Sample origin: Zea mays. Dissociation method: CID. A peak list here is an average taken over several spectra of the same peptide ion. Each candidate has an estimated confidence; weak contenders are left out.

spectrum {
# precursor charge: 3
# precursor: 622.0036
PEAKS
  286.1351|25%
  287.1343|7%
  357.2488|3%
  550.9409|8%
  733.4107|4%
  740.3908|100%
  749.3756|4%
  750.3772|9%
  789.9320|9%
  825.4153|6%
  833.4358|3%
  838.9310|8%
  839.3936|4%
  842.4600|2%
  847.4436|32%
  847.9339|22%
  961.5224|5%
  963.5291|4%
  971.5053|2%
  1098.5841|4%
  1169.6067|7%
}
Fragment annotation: 740.3908 (y13^2+), 847.4436 (y15^2+), 286.1351 (b3), 847.9339 (y15^2+ isotope), 789.9320 (y14^2+), 838.9310 (y15-NH3^2+), 287.1343 (b3 isotope), 1169.6067 (y10), 961.5224 (y8), 749.3756 (y6), 1098.5841 (y9), 357.2488 (y3)
Proposed sequence: GLDVPNVAHVINYDLPK (0.99)
Matched intensity: 84%